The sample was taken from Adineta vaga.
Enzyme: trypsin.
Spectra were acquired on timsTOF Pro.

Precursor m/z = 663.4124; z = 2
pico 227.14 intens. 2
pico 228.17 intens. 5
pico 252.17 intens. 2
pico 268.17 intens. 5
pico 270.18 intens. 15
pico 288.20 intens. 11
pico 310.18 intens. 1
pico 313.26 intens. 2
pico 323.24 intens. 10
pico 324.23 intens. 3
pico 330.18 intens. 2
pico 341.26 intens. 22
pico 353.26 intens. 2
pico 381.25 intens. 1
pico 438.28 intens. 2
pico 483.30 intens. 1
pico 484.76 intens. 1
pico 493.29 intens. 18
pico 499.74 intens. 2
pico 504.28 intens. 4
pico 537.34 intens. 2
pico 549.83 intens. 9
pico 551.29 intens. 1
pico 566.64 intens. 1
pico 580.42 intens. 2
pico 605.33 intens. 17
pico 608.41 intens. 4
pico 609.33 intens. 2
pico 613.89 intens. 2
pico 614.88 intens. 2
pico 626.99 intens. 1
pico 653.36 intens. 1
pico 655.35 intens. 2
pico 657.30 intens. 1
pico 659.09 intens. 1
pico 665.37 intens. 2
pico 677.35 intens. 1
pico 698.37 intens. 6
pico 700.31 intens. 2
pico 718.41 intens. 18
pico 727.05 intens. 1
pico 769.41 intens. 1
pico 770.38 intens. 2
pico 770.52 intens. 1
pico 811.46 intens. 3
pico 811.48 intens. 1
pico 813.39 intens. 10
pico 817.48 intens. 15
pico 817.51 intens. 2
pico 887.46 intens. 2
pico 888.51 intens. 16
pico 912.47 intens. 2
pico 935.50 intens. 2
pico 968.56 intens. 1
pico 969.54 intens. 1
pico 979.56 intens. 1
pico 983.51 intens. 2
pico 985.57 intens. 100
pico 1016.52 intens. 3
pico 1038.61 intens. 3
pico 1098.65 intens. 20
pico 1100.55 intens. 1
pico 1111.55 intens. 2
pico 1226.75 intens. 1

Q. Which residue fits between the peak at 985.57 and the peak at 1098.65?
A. A gap of 113.08 fits leucine or isoleucine (L/I), residue mass 113.08.

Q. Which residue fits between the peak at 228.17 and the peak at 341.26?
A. The observed gap, 113.09, agrees with the residue mass of leucine or isoleucine (L/I), 113.08.

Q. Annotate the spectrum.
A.
288.20	y2 +LR
504.28	y4 +TD
605.33	y5 +T
718.41	y6 +I
817.48	y7 +V
888.51	y8 +A
985.57	y9 +P
493.29	y9++
1098.65	y10 +L
549.83	y10++
1226.75	y11 +K
228.17	b2 +VK
341.26	b3 +L
608.41	b6 +PAV
1038.61	b10
323.24	b3-H2O
324.23	b3-NH3
313.26	a3
580.42	a6
268.17	int PAV

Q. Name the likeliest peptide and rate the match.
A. VKLPAVITTDLR
Conf.: near certain, 99%